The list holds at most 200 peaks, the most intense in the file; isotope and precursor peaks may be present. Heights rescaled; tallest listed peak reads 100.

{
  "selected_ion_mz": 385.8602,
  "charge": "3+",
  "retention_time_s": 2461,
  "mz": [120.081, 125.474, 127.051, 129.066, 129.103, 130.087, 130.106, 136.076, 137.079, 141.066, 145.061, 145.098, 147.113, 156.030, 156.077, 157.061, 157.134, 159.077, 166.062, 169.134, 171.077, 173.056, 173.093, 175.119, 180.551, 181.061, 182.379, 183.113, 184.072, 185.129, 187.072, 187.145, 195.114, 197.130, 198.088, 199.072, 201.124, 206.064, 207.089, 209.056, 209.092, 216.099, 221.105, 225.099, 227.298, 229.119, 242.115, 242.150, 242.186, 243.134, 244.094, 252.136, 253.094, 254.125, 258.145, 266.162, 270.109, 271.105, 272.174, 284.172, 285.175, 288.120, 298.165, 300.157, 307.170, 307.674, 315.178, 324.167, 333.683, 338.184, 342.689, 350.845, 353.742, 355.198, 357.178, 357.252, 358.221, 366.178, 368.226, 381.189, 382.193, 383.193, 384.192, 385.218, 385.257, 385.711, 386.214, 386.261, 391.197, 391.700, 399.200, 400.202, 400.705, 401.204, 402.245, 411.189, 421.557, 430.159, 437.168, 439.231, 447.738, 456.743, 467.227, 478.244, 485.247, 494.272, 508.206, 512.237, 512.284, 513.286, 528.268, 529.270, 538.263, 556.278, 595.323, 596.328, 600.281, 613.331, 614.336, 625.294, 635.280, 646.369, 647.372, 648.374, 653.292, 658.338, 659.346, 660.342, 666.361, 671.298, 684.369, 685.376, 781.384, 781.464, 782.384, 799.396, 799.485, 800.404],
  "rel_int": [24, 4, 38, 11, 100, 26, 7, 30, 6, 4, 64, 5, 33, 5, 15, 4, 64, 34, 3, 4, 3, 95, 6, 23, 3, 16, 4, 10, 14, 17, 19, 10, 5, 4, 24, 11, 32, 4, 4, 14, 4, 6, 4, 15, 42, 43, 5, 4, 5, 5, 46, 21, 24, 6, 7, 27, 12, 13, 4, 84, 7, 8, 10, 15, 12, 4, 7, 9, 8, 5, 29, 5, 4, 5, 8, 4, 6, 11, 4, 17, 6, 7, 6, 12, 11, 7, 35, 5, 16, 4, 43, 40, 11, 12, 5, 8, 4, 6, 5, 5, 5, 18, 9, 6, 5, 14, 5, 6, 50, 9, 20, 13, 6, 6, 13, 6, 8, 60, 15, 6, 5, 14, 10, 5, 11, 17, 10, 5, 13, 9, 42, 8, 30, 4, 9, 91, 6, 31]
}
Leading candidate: DGAIDATIDHK - very high
Modified residues: none
Molecular formula: C48H78N14O19
Calculated monoisotopic mass: 1154.5568 Da
Precursor error: +1.7 ppm
Share of listed intensity explained: 64%
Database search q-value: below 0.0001
Stretches of unproven order: D1-G2
Peak identities: 147.113: y1; 284.172: y2; 399.200: y3; 512.284: y4; 613.331: y5; 307.170: y5(2+); 684.369: y6; 342.689: y6(2+); 799.396: y7; 456.743: y8(2+); 173.056: b2; 244.094: b3; 357.178: b4; 129.103: y1-H2O; 130.087: y1-NH3; 266.162: y2-H2O; 381.189: y3-H2O; 494.272: y4-H2O; 595.323: y5-H2O; 298.165: y5-H2O(2+); 666.361: y6-H2O; 333.683: y6-H2O(2+); 781.384: y7-H2O; 391.197: y7-H2O(2+); 447.738: y8-H2O(2+); 145.061: a2; 216.099: a3; 129.066: int GA; 145.098: int AT-CO; 157.134: int AI-CO; 159.077: int DA-CO; 173.093: int AT; 185.129: int AI; 187.072: int DA; 201.124: int ID-CO; 225.099: int DH-CO; 229.119: int ID; 242.150: int GAI; 253.094: int DH; 270.109: int DAT-H2O; 288.120: int DAT; 300.157: int AID; 366.178: int IDH; 401.204: int IDAT; 467.227: int TIDH; 130.106: y1-H2O M+1; 285.175: y2 M+1; 307.674: y5(2+) M+1; 382.193: y3-H2O M+1; 391.700: y7-H2O(2+) M+1; 513.286: y4 M+1; 596.328: y5-H2O M+1; 614.336: y5 M+1; 685.376: y6 M+1; 782.384: y7-H2O M+1; 800.404: y7 M+1

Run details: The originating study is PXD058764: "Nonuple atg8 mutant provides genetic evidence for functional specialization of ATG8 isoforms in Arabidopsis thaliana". This sample is of Arabidopsis thaliana origin. Recorded for this sample: strain: Col-0; material: seedlings, 7-day-old; extract: streptavidin pull-down of biotinylated proteins, on-bead trypsin digest. Protein digestion was performed with trypsin. The fragmentation method was HCD, and the measurements were made on Orbitrap Exploris 480.